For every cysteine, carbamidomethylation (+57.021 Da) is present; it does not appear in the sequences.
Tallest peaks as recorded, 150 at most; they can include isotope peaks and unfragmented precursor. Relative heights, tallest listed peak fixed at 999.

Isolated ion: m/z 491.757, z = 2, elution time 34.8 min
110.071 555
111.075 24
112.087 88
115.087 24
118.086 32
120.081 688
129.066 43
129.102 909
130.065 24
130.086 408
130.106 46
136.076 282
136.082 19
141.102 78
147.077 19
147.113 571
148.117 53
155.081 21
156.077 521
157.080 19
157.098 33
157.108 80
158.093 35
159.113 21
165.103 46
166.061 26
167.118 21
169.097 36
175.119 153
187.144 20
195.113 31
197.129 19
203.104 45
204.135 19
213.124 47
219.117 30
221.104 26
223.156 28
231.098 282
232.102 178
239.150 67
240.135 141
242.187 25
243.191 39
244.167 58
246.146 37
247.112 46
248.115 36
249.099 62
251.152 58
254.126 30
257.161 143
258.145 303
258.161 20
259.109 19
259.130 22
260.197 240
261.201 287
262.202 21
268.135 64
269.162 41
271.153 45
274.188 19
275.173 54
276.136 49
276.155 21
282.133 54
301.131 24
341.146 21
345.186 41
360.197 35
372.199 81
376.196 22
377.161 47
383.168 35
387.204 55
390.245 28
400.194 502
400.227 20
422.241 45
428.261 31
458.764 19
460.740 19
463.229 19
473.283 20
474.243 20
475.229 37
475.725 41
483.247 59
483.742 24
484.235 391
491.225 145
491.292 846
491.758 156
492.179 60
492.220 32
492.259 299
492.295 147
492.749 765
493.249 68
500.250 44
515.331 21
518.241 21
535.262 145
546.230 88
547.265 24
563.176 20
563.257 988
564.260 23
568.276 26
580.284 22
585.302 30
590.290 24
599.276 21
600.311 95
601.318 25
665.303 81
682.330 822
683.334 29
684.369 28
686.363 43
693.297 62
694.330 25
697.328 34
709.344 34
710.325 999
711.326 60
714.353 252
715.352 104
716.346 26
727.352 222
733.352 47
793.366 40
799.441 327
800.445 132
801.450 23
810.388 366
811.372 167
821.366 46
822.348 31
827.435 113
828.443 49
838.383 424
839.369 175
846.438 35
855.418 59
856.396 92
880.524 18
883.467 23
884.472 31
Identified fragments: none
Best match: no reliable match

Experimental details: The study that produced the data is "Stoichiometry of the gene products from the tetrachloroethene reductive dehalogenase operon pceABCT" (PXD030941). The sample derives from Dehalobacter restrictus. Protease: trypsin. Instrument = Orbitrap Exploris 480; fragmentation = HCD.